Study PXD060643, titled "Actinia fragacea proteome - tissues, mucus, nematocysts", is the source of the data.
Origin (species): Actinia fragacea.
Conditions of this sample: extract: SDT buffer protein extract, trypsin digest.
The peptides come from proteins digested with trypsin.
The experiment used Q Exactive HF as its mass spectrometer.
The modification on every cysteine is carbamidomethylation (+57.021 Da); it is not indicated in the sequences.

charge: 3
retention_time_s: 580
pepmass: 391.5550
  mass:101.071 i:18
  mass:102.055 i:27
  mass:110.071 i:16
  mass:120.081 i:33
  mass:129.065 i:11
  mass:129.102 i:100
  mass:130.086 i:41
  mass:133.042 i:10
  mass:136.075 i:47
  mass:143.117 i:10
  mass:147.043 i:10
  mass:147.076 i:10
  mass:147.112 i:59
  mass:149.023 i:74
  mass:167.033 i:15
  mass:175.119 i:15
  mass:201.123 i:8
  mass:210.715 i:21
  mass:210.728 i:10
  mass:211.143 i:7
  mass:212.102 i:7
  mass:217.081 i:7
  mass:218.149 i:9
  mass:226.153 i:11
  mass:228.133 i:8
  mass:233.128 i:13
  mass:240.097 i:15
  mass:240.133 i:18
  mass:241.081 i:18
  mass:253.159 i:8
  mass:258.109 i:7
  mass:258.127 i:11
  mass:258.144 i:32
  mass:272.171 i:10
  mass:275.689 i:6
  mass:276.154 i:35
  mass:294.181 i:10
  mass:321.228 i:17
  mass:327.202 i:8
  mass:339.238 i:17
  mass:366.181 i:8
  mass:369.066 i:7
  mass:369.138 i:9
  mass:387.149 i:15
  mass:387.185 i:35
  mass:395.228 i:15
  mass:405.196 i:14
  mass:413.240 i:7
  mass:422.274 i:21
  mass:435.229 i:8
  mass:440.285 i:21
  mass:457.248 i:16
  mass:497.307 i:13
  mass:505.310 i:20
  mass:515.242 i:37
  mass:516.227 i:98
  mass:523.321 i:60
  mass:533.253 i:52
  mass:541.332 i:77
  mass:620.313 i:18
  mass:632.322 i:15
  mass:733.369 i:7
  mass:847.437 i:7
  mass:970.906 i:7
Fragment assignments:
147.112: y1
276.154: y2
405.196: y3
533.253: y4
632.322: y5
733.369: y6
226.153: b2
339.238: b3
440.285: b4
541.332: b5
129.102: y1-H2O
130.086: y1-NH3
258.144: y2-H2O
387.185: y3-H2O
515.242: y4-H2O
516.227: y4-NH3
258.127: y4-H2O^2
321.228: b3-H2O
422.274: b4-H2O
523.321: b5-H2O
201.123: int TV
211.143: int PL
228.133: int VQ
240.097: int QE-H2O
258.109: int QE
369.138: int QEE-H2O
387.149: int QEE
413.240: int PLTT
101.071: immonium Q
102.055: immonium E
Sequences that fit:
1) KPLTTVQEEK, 99%
Calculated monoisotopic mass: 1171.6449 Da
Error: -1.4 ppm
Explained intensity: 63%
Measured neutral mass: 1171.643 Da